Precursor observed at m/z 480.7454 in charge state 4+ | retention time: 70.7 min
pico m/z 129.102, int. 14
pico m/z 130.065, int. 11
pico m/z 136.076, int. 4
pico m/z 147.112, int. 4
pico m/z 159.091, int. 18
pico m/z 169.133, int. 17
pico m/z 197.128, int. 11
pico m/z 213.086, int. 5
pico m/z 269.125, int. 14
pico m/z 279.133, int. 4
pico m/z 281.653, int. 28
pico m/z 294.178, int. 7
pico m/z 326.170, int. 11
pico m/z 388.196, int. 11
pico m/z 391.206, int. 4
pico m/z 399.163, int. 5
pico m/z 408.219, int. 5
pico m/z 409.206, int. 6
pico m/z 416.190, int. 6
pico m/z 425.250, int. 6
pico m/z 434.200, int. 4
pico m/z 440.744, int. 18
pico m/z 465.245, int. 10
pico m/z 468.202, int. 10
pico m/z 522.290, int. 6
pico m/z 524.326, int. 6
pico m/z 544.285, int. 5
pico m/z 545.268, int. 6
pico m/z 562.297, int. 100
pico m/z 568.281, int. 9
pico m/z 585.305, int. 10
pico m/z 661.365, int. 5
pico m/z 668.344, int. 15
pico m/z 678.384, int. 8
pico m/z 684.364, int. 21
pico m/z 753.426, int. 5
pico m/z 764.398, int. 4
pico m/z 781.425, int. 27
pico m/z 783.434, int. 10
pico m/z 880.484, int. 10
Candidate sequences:
- TDAHTLSGWAPVC[Carbamidomethyl]VHIR	moderate, 80%
Explained peaks:
159.091,immonium W
440.744,y(7)(2+)
524.326,y(4)
684.364,y(5)
783.434,y(6)
880.484,y(7)

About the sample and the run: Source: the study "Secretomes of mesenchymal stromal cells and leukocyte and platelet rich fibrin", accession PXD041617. The sample analysed here came from Homo sapiens. The peptides result from digestion with trypsin. Mass spectrometer LTQ Orbitrap Elite, fragmentation HCD.